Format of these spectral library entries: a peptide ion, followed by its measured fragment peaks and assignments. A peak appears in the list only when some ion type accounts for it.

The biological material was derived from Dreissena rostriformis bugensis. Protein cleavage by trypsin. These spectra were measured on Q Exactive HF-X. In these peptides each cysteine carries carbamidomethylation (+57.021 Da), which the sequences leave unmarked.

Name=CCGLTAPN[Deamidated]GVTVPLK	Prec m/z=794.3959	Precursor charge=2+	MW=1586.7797
#M/Z	Abundance	ion
129.102	0.649	y1-H2O
130.086	0.100	y1-NH3
133.043	0.177	a1
147.113	0.356	y1
260.198	0.224	y2
270.110	0.113	PN[Deamidated]G internal
321.069	0.353	b2
331.142	0.149	CGL internal
357.249	0.805	y3
369.176	0.206	PN[Deamidated]GV internal
378.089	0.679	b3
432.193	0.125	CGLT internal
463.180	0.246	a4
470.222	0.109	PN[Deamidated]GVT internal
491.177	0.168	b4
569.291	0.405	PN[Deamidated]GVTV internal
574.208	0.098	b5-H2O
705.363	0.105	y14-H2O^2
713.453	0.202	y7
828.477	0.295	y8
925.532	1.000	y9
996.580	0.173	y10
1097.624	0.357	y11
1267.706	0.101	y13
P(correct): 0.99

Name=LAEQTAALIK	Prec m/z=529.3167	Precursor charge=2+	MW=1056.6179
#M/Z	Abundance	ion
101.071	0.159	Q immonium
102.055	0.238	E immonium
129.102	1.000	y1-H2O
130.086	0.282	y1-NH3
147.113	0.682	y1
157.134	0.884	a2
185.129	0.732	b2
226.120	0.108	TAA-H2O internal
244.130	0.148	TAA internal
260.197	0.242	y2
314.170	0.116	b3
357.213	0.115	TAAL internal
373.281	0.204	y3
444.318	0.244	y4
515.349	0.333	y5
614.313	0.114	b6
616.400	0.447	y6
727.436	0.215	y7-NH3
744.468	0.255	y7
873.502	0.486	y8
944.539	0.352	y9
P(correct): 0.99

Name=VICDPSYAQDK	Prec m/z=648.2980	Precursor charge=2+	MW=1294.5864
#M/Z	Abundance	ion
101.071	0.117	Q immonium
129.102	1.000	y1-H2O
130.086	0.335	y1-NH3
133.043	0.225	C(cam) immonium
136.076	0.175	Y immonium
147.113	0.529	y1
185.165	0.790	a2
213.160	0.198	b2
262.142	0.078	y2
373.179	0.108	y3-NH3
390.200	0.093	y3
461.235	0.188	y4
624.302	0.101	y5
662.278	0.069	PSYAQD internal
711.335	0.187	y6
808.383	0.849	y7
923.408	0.144	y8
1083.444	0.218	y9
P(correct): 0.99